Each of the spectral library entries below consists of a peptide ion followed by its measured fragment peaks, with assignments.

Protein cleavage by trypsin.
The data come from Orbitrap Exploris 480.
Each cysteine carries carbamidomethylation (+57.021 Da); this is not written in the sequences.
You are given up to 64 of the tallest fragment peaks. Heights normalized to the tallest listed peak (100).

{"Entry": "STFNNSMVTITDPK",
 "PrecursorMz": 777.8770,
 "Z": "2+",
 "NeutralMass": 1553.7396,
 "peak_list": {"116.070": 8, "120.081": [69, "F immonium"], "129.102": [11, "y1-18"], "132.077": 20, "143.081": 9, "147.113": [8, "y1"], "161.092": [10, "a2"], "171.076": [7, "b2-18"], "175.119": 9, "189.087": [13, "b2"], "209.056": 5, "212.103": 9, "221.129": 5, "226.082": 15, "226.155": [9, "y2-18"], "229.093": [5, "int(NN)"], "243.109": 19, "244.166": [100, "y2"], "262.119": [15, "int(FN)"], "269.125": 6, "318.145": [19, "b3-18"], "319.111": 12, "352.162": 7, "359.193": [8, "y3"], "370.172": 6, "432.192": [6, "b4-18"], "434.236": 10, "460.240": [23, "y4"], "462.134": 7, "491.257": 70, "498.194": 5, "515.223": 9, "529.204": 5, "547.215": [6, "b5-17"], "573.326": [15, "y5"], "584.267": 12, "590.325": 63, "606.259": 6, "616.236": 6, "634.247": [8, "b6-17"], "658.306": 7, "674.372": [52, "y6"], "703.410": 27, "722.300": 7, "747.276": 6, "770.331": 6, "773.440": [42, "y7"], "904.481": [38, "y8"], "991.512": [47, "y9"], "1049.508": 32, "1088.537": [9, "y10-17"], "1105.555": [38, "y10"], "1164.535": 34, "1202.576": [13, "y11-17"], "1219.599": [36, "y11"], "1230.565": 6, "1235.572": 40, "1350.600": 76, "1366.667": [8, "y12"], "1449.668": 26, "1550.713": 6, "1607.734": 13, "1800.812": 14, "1818.832": 38}}
Match probability: 99%

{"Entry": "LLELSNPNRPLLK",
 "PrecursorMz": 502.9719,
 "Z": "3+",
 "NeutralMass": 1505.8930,
 "peak_list": {"120.081": 35, "129.102": [33, "y1-18"], "130.086": [10, "y1-17"], "147.113": [20, "y1"], "173.128": 9, "175.119": 4, "191.085": 4, "197.128": 4, "199.181": [50, "a2"], "200.139": 11, "201.123": 6, "215.139": [27, "int(LE-28)"], "216.098": 12, "219.080": 4, "221.128": 5, "225.124": [5, "int(LE-18)"], "227.176": [15, "b2"], "235.108": 7, "243.134": [20, "int(LE)"], "260.198": [6, "y2"], "275.208": 8, "276.171": 5, "312.155": 5, "314.099": 5, "331.125": 13, "400.232": 5, "403.156": 5, "422.275": 5, "470.332": [6, "y4"], "493.314": 9, "587.352": 5, "622.359": 8, "632.365": 6, "668.327": 6, "674.382": 18, "691.422": [6, "int(PNRPLL)"], "709.434": 5, "739.368": 7, "740.476": [5, "y6"], "769.425": 7, "787.466": 13, "811.404": 4, "837.529": [100, "y7"], "856.457": 4, "892.503": 6, "913.478": 10, "914.481": 22, "941.538": 5, "951.574": [28, "y8"], "966.492": 13, "1021.561": 8, "1038.604": [69, "y9"], "1061.550": 11, "1079.575": 6, "1116.611": [4, "b10-18"], "1134.626": [10, "b10"], "1144.639": 5, "1151.687": [38, "y10"], "1175.572": 5, "1176.578": 26, "1262.720": [21, "y11-18"], "1280.732": [51, "y11"], "1286.615": 12, "1393.813": [23, "y12"]}}
Match probability: 99%

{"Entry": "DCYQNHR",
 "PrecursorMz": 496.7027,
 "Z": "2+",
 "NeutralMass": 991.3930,
 "peak_list": {"110.071": [3, "H immonium"], "112.087": [2, "R-17 immonium"], "115.050": 2, "116.016": 2, "129.102": 1, "133.043": [3, "C(cam) immonium"], "133.061": 35, "136.076": [20, "Y immonium"], "159.076": 8, "175.119": [17, "y1"], "181.097": 2, "185.056": 1, "234.054": 2, "242.011": 2, "248.070": [9, "a2"], "252.109": [1, "int(NH)"], "259.039": 7, "276.065": [26, "b2"], "279.080": 1, "292.129": [2, "int(YQ)"], "294.167": [1, "y2-18"], "295.151": [2, "y2-17"], "296.106": [7, "int(CY-28)"], "302.114": 2, "312.178": [13, "y2"], "322.187": 1, "324.101": [1, "int(CY)"], "348.119": 5, "392.167": 3, "393.122": 1, "409.194": [6, "y3-17"], "426.220": [28, "y3"], "430.185": 1, "439.132": [2, "b3"], "477.220": 1, "515.235": 1, "519.240": 2, "520.225": 4, "536.267": [4, "y4-18"], "537.252": [17, "y4-17"], "553.273": 1, "554.279": [50, "y4"], "564.262": 1, "565.247": 2, "647.378": 2, "657.306": 2, "682.305": 6, "683.290": 2, "700.315": [17, "y5-17"], "717.342": [100, "y5"], "728.318": 1, "796.348": 4, "836.294": 1, "843.320": 5, "860.346": [11, "y6-17"], "866.358": 2, "877.371": [19, "y6"], "887.357": 3, "915.350": 2, "932.379": 2, "940.335": 2, "957.358": 4, "975.377": 5, "992.399": [17, "p"]}}
Match probability: 99%

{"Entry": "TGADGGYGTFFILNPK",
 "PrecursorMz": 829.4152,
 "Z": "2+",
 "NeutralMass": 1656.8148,
 "peak_list": {"120.081": [12, "F immonium"], "129.066": [6, "int(GA)"], "129.102": [11, "y1-18"], "136.076": [22, "Y immonium"], "143.118": 5, "147.113": [12, "y1"], "159.076": [54, "b2"], "175.119": 4, "185.092": 8, "212.103": [5, "b3-18"], "226.156": [8, "y2-18"], "230.077": [5, "int(DGG)"], "230.114": [21, "b3"], "244.093": [11, "int(GAD)"], "244.166": [54, "y2"], "261.160": [12, "int(FI)"], "301.114": [4, "int(GADG)"], "327.130": [6, "b4-18"], "341.182": [14, "y3-17"], "345.141": [19, "b4"], "358.209": [40, "y3"], "384.152": [9, "b5-18"], "408.228": [5, "int(FFI)"], "436.183": 4, "441.172": [16, "b6-18"], "453.213": [7, "int(GTFF)"], "454.267": [4, "y4-17"], "455.261": 4, "459.184": [5, "b6"], "463.181": 4, "471.293": [31, "y4"], "533.199": 5, "548.286": 5, "566.296": 8, "576.241": 4, "584.376": [17, "y5"], "594.250": [7, "a7"], "604.236": [10, "b7-18"], "622.247": [6, "b7"], "661.256": [7, "b8-18"], "661.368": 5, "731.446": [26, "y6"], "762.303": [5, "b9-18"], "837.354": 6, "878.514": [29, "y7"], "909.375": [6, "b10-18"], "920.446": 5, "938.478": 4, "950.434": 5, "979.562": [23, "y8"], "1018.577": [6, "y9-18"], "1019.566": [4, "y9-17"], "1036.583": [100, "y9"], "1056.442": [4, "b11-18"], "1187.547": [6, "b12"], "1199.647": [38, "y10"], "1234.561": 5, "1256.669": [31, "y11"], "1313.688": [46, "y12"], "1385.653": 5, "1428.716": [25, "y13"], "1621.793": 4, "1639.829": 5, "2042.965": 9}}
Match probability: 99%